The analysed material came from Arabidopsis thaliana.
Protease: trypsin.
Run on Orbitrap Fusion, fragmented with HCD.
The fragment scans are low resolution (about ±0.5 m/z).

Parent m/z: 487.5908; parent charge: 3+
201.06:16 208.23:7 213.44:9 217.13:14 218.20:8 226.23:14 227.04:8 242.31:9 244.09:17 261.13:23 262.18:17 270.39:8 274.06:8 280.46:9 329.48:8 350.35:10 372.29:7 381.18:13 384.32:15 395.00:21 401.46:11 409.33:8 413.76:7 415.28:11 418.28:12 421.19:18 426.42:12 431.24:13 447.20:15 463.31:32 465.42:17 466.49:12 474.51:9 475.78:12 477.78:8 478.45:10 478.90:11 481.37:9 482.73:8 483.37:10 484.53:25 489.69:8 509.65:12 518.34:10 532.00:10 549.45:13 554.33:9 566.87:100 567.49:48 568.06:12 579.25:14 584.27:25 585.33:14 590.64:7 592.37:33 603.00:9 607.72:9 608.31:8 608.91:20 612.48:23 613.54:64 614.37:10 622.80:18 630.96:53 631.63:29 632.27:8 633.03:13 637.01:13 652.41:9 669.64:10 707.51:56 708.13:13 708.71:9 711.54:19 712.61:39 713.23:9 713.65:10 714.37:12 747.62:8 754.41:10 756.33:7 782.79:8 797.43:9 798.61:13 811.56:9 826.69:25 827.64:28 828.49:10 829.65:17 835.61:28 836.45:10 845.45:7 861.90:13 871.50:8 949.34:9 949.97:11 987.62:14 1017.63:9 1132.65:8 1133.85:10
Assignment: SIKPSLKDENSDK
How sure: confident, 99%
Runners-up: n/a
Modified residues: none
Molecular formula: C61H105N17O24
Theoretical neutral mass: 1459.7518 Da
Precursor mass error: -0.9 ppm
Share of listed intensity explained: 22%
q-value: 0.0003
Measured neutral mass: 1459.751 Da
Stretches of unproven order: S1-I2, S5-L6, N10-K13
Ions assigned: 463.31 [y4], 592.37 [y5], 707.51 [y6], 835.61 [y7], 418.28 [y7++], 518.34 [y9++], 1132.65 [y10], 566.87 [y10++], 630.96 [y11++], 329.48 [b3], 836.45 [y7 isotope]